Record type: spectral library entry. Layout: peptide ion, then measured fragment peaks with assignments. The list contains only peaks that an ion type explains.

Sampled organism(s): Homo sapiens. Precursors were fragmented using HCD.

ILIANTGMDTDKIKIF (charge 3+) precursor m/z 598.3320
  {104.053, 14} [Imm-M]
  {120.080, 16} [Imm-F]
  {157.133, 14} [IA-CO internal]
  {166.085, 5} [y1]
  {185.127, 13} [IA internal]
  {186.086, 10} [AN internal]
  {188.102, 6} [NT-CO internal]
  {199.179, 100} [a2]
  {216.096, 9} [NT internal]
  {227.174, 61} [b2]
  {242.184, 7} [KI internal]
  {279.168, 15} [y2]
  {287.133, 4} [ANT internal]
  {299.169, 6} [IAN internal]
  {407.262, 10} [y3]
  {584.307, 4} [y10²⁺]
  {634.827, 3} [y11²⁺]
  {691.847, 4} [y12²⁺]
  {727.368, 5} [y13²⁺]
  {727.869, 5} [y13²⁺ iso1]
  {783.908, 5} [y14²⁺]
  {979.536, 5} [y8]
  {1167.599, 5} [y10]
Match confidence: 0.99

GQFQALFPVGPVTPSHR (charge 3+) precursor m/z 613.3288
  {110.071, 6} [Imm-H]
  {120.081, 100} [Imm-F]
  {127.087, 7} [GP-CO internal]
  {155.081, 17} [GP internal]
  {169.060, 41} [b2-NH3]
  {169.133, 43} [PV-CO internal]
  {173.128, 5} [VT-CO internal]
  {175.119, 18} [y1]
  {185.128, 8} [AL internal]
  {186.087, 75} [b2]
  {197.128, 27} [PV internal]
  {200.103, 7} [QA internal]
  {201.123, 9} [VT internal]
  {217.133, 5} [FP-CO internal]
  {245.128, 9} [FP internal]
  {248.634, 6} [y4²⁺]
  {254.149, 22} [PVG internal]
  {276.133, 24} [QF internal]
  {313.186, 11} [QAL internal]
  {332.196, 5} [ALF internal]
  {333.155, 13} [b3]
  {347.170, 23} [FQA internal]
  {397.219, 13} [y7²⁺]
  {401.216, 6} [FPVG internal]
  {425.728, 20} [y8²⁺]
  {460.255, 8} [FQAL internal]
  {496.261, 49} [y4]
  {523.789, 37} [y10²⁺]
  {597.314, 47} [y5]
  {696.376, 12} [y6]
  {792.399, 8} [b7]
  {793.427, 40} [y7]
  {850.450, 69} [y8]
  {949.520, 12} [y9]
  {988.527, 5} [b9]
  {1046.572, 54} [y10]
  {1193.637, 9} [y11]
Match confidence: 0.99

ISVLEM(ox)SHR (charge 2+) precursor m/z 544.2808
  {173.128, 22} [a2]
  {175.119, 38} [y1]
  {183.112, 12} [b2-H2O]
  {201.123, 33} [b2]
  {282.181, 45} [b3-H2O]
  {300.189, 10} [b3]
  {312.179, 11} [y2]
  {362.692, 7} [y6-CH4SO²⁺]
  {394.689, 31} [y6²⁺]
  {399.207, 23} [y3]
  {412.222, 6} [y7-CH4SO²⁺]
  {444.222, 27} [y7²⁺]
  {482.246, 30} [y4-CH4SO]
  {487.739, 33} [y8²⁺]
  {512.280, 14} [precursor-CH4SO²⁺]
  {546.246, 35} [y4]
  {611.289, 54} [y5-CH4SO]
  {675.286, 90} [y5]
  {724.372, 80} [y6-CH4SO]
  {788.370, 100} [y6]
  {823.438, 39} [y7-CH4SO]
  {887.434, 31} [y7]
  {910.475, 49} [y8-CH4SO]
  {974.474, 45} [y8]
Match confidence: 0.99

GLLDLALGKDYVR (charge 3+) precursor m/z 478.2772
  {143.118, 100} [a2]
  {157.133, 8} [LA-CO internal]
  {171.113, 20} [b2]
  {175.119, 9} [y1]
  {185.128, 6} [LA internal]
  {186.123, 3} [GK internal]
  {201.123, 17} [LD-CO internal]
  {229.118, 28} [LD internal]
  {274.186, 1} [y2]
  {300.155, 16} [DLA internal]
  {342.202, 14} [LLD internal]
  {369.199, 5} [y6²⁺]
  {413.239, 9} [LDLA internal]
  {425.742, 13} [y7²⁺]
  {437.250, 11} [y3]
  {461.261, 16} [y8²⁺]
  {517.803, 14} [y9²⁺]
  {552.276, 9} [y4]
  {566.808, 1} [y10-NH3²⁺]
  {575.316, 18} [y10²⁺]
  {631.858, 16} [y11²⁺]
  {680.374, 6} [y5]
  {720.370, 1} [y6-NH3]
  {737.393, 41} [y6]
  {850.476, 22} [y7]
  {921.514, 15} [y8]
  {1149.627, 2} [y10]
Match confidence: 0.99

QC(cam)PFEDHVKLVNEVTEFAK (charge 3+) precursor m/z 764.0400
  {110.071, 11} [Imm-H]
  {120.081, 97} [Imm-F]
  {129.102, 100} [y1-H2O]
  {130.086, 14} [y1-NH3]
  {147.113, 26} [y1]
  {200.138, 6} [y2-H2O]
  {201.123, 9} [y2-NH3]
  {218.151, 10} [y2]
  {365.218, 13} [y3]
  {392.143, 42} [FED internal]
  {489.197, 14} [PFED internal]
  {595.309, 14} [y5]
  {668.014, 14} [y17³⁺]
  {694.376, 13} [y6]
  {814.930, 7} [y14²⁺]
  {823.422, 9} [y7]
  {879.462, 9} [y15²⁺]
  {937.461, 29} [y8]
  {952.986, 7} [y16²⁺]
  {1036.529, 12} [y9]
  {1149.612, 9} [y10]
  {1277.705, 7} [y11]
Match confidence: 0.90

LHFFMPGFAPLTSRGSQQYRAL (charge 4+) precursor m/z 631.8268
  {101.071, 4} [Imm-Q]
  {104.052, 6} [Imm-M]
  {110.071, 11} [Imm-H]
  {120.080, 70} [Imm-F]
  {136.075, 12} [Imm-Y]
  {141.101, 2} [AP-CO internal]
  {155.081, 4} [PG internal]
  {169.096, 3} [AP internal]
  {183.148, 15} [PL-CO internal]
  {187.143, 3} [LT-CO internal]
  {211.144, 7} [PL internal]
  {215.138, 3} [LT internal]
  {251.149, 9} [b2]
  {295.142, 2} [FF internal]
  {302.149, 2} [PGF internal]
  {398.218, 7} [b3]
  {492.933, 18} [y13³⁺]
  {545.279, 6} [b4]
  {583.305, 6} [y10²⁺]
  {625.313, 4} [y11-NH3²⁺]
  {633.828, 36} [y11²⁺]
  {676.327, 17} [b5]
  {681.361, 3} [y12-H2O²⁺]
  {690.369, 23} [y12²⁺]
  {729.888, 3} [y13-H2O²⁺]
  {730.384, 7} [y13-NH3²⁺]
  {738.895, 100} [y13²⁺]
  {774.416, 15} [y14²⁺]
  {830.395, 15} [b7]
  {876.461, 5} [y16²⁺]
  {922.466, 1} [y8]
  {923.474, 2} [y8 iso1]
  {977.466, 9} [b8]
  {1048.496, 4} [b9]
Match confidence: 0.99